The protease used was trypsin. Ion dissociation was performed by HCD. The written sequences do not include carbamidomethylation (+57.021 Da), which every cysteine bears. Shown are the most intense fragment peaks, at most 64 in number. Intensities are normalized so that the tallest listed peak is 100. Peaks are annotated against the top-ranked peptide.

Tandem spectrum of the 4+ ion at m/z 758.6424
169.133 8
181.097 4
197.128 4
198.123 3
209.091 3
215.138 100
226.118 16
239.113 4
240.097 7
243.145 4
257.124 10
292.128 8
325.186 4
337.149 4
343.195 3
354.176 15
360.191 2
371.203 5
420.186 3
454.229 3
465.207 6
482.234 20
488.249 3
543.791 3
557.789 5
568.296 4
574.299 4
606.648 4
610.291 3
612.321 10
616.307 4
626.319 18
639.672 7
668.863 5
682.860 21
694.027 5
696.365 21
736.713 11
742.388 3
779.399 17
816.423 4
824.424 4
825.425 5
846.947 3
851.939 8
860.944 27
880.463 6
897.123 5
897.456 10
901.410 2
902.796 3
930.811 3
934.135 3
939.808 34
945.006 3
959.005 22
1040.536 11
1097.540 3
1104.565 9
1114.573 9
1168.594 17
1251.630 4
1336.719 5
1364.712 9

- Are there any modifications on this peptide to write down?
  None to report.

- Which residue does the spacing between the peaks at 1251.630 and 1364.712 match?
  That is a gap of 113.082, so it matches leucine or isoleucine (L/I) (residue mass 113.084).

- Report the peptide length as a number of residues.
  The peptide is 26 residues long.

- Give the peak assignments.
  - y2-18, 197.128
- int(QP-28), 198.123
- y2, 215.138
- int(QP), 226.118
- int(QQ), 257.124
- int(YQ), 292.128
- y3-18, 325.186
- y3, 343.195
- int(QQP), 354.176
- int(PVY), 360.191
- int(YQQ), 420.186
- y4-17, 454.229
- int(QQQP), 482.234
- int(PVYQ), 488.249
- b9(2+), 557.789
- b15(3+), 574.299
- b16(3+), 606.648
- int(PVYQQ), 616.307
- b10(2+), 626.319
- b17(3+), 639.672
- b11(2+), 682.860
- b18(3+), 694.027
- y6, 696.365
- b19(3+), 736.713
- b20(3+), 779.399
- b14-18(2+), 816.423
- y7, 824.424
- b14(2+), 825.425
- b15-18(2+), 851.939
- b15(2+), 860.944
- b7, 880.463
- b23(3+), 897.123
- b23(3+) iso1, 897.456
- b24(3+), 939.808
- b17(2+), 959.005
- b18(2+), 1040.536
- b9-17, 1097.540
- b19(2+), 1104.565
- b9, 1114.573
- b20(2+), 1168.594
- b10, 1251.630
- a11, 1336.719
- b11, 1364.712

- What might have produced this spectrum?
  RPLEQQQPHHIPTSAPVYQQPQQQPV - 0.99